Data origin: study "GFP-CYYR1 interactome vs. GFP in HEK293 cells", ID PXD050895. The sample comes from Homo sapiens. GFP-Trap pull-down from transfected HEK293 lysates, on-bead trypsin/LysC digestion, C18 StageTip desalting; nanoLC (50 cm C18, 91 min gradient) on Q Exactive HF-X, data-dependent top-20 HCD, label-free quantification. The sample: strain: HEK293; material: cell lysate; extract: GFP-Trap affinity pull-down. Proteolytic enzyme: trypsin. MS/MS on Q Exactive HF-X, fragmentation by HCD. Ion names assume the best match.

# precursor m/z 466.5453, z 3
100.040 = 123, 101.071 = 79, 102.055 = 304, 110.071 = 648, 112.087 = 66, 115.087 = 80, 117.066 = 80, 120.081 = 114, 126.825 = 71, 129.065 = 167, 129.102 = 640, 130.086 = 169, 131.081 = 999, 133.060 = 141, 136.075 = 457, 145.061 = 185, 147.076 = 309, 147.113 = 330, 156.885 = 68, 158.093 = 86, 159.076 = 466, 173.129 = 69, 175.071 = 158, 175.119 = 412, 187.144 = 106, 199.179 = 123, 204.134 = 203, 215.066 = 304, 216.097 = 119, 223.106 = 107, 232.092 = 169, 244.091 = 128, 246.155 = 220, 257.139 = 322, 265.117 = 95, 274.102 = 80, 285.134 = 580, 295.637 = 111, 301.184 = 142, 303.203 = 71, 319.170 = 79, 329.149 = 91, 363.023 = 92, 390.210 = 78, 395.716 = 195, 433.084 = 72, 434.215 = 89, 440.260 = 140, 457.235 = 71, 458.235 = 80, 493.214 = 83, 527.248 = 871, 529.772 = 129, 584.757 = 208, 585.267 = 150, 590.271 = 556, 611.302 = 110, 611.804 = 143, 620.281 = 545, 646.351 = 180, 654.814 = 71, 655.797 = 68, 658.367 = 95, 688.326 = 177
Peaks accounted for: a2 131.081 | y9²⁺ 527.248 | y11²⁺ 620.281 | b2 159.076 | imm. Y 136.075 | y1 175.119 | imm. E 102.055 | y10²⁺ 584.757 | y1-NH3 158.093 | y12²⁺ 655.797 | imm. R-NH3 112.087
Proposed sequence: SAADARYEAACNR, probable, 90%
Modified residues: none
Chemical formula: C55H88N20O21S
Monoisotopic mass: 1396.6154 Da
Error: -0.9 ppm
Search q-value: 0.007
Protein match: Integrin-linked kinase-associated serine/threonine phosphatase 2C (ILKAP, Q9H0C8)
Position in protein: 357-369
Neutral mass: 1396.614 Da